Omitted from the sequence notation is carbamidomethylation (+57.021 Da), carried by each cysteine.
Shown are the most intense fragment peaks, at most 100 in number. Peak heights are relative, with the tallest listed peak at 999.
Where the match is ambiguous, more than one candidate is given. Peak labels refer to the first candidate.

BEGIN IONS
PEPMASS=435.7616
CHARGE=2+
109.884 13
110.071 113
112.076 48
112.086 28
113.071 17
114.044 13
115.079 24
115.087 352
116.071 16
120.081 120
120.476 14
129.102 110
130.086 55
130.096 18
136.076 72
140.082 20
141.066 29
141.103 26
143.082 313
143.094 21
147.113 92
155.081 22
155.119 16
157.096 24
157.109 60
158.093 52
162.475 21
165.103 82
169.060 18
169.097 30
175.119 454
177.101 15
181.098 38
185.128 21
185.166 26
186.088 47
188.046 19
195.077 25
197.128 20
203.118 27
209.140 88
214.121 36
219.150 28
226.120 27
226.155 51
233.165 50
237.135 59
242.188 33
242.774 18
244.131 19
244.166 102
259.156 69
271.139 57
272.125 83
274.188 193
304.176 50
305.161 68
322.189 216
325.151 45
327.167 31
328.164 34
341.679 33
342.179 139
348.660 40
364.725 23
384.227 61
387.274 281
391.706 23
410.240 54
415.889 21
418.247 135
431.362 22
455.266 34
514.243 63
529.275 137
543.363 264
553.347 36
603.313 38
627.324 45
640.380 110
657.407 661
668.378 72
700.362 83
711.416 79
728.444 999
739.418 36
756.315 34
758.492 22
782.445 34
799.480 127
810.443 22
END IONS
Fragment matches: 175.119 = y1, 274.188 = y2, 387.274 = y3, 543.363 = y4, 657.407 = y5, 728.444 = y6, 364.725 = y6++, 799.480 = y7, 143.082 = b2, 214.121 = b3, 328.164 = b4, 157.109 = y1-H2O, 158.093 = y1-NH3, 640.380 = y5-NH3, 711.416 = y6-NH3, 115.087 = a2, 186.088 = AN internal, 271.139 = NK[+27.9949] internal, 342.179 = ANK[+27.9949] internal, 384.227 = NK[+27.9949]L internal, 455.266 = ANK[+27.9949]L internal, 112.086 = imm R-NH3
Ranked matches:
1. AAANK[+27.9949]LVR, 0.90
Modified residues: formylation on K5 | Error: +0.4 ppm | Backbone bonds with an ion: 7 of 7 | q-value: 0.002 | Order not shown by the fragments: none

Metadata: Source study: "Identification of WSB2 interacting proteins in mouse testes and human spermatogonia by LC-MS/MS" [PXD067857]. The study's record names Homo sapiens and Mus musculus. Experimental condition: material: testis lysate; treatment: anti-WSB2 pull-down. Digestion of the proteins employed trypsin. The mass spectrometer was Orbitrap Fusion Lumos. The peak lists were processed by MaxQuant, which moves fragments of known charge to their 1+ m/z.